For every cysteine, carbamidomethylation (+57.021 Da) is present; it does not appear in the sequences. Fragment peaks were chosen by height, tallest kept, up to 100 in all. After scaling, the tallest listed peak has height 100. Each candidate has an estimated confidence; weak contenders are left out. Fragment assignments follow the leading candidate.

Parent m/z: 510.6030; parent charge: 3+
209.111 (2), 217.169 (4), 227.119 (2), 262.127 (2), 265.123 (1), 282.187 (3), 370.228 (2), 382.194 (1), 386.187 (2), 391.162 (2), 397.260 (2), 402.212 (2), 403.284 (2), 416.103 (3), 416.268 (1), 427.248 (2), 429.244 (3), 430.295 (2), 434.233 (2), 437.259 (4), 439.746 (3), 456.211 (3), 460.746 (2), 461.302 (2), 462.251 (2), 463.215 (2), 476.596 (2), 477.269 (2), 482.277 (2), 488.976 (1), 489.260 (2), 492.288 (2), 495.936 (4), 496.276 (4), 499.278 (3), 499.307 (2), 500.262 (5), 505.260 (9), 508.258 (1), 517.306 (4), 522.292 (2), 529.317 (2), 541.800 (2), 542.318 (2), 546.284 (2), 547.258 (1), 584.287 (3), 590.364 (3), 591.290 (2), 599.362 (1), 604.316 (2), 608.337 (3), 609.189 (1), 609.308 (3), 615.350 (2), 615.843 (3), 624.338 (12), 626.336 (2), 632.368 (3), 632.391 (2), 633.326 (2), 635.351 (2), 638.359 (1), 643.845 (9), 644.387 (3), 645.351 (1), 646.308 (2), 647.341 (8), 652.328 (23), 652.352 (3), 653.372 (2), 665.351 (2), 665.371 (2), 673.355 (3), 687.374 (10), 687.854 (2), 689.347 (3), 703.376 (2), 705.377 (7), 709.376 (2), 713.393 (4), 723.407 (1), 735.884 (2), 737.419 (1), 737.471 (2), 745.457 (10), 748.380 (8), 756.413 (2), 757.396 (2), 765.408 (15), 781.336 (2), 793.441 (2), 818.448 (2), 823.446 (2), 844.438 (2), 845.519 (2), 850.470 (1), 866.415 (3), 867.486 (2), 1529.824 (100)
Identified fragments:
b2-NH3	227.12
y7^2+	439.75
y4-H2O	499.28
y4-NH3	500.26
b5	505.26
y9^2+	541.80
b11-H2O^2+	591.29
a6	624.34
y11^2+	643.85
y5-NH3	647.34
b6	652.33
y12-NH3^2+	713.39
a7	737.42
b7-NH3	748.38
b7	765.41
precursor	1529.82
Assignment: SRGFGFITFADRR
Estimated confidence: 0.90
Close rivals: none close
PTMs: none; Calculated mass: 1528.7899 Da; Cleavages seen: 5 of 12; Neutral mass: 1528.787 Da

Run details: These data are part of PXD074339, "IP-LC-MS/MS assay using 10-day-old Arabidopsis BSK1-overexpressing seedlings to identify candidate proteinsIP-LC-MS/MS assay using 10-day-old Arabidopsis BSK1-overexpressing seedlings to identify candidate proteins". Organism: Arabidopsis thaliana. Experimental condition: material: seedlings; time: 10 days; extract: anti-GFP immunoprecipitation. Protease for the digest: trypsin. Spectra were recorded on timsTOF Pro using CID fragmentation.